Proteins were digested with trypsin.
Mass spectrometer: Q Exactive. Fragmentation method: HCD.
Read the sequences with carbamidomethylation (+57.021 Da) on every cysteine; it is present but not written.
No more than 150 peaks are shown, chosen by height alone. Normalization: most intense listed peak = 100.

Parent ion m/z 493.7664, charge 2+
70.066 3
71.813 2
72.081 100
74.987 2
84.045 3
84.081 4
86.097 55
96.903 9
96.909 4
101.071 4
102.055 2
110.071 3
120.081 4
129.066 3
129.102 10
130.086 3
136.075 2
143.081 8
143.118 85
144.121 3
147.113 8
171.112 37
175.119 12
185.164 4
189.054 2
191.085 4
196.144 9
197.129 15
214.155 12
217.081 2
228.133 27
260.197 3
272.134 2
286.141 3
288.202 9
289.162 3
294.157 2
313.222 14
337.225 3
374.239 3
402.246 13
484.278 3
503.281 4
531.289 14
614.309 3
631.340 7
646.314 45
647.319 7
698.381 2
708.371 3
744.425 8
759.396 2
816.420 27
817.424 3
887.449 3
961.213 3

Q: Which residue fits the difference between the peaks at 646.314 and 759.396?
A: The step is 113.082; leucine or isoleucine (L/I) has residue mass 113.084 and matches it.

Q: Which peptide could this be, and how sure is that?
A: VAGIDEINR [near certain, 99%]

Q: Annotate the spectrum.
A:
175.12: y1+
289.16: y2+
402.25: y3+
531.29: y4+
646.31: y5+
759.40: y6+
816.42: y7+
887.45: y8+
171.11: b2+
228.13: b3+
272.13: y2-NH3+
143.12: a2+
101.07: AG-CO internal
129.07: AG internal
286.14: GID internal
72.08: imm V
84.05: imm E-H2O
86.10: imm L/I
102.06: imm E
144.12: a2+ M+1
647.32: y5+ M+1
817.42: y7+ M+1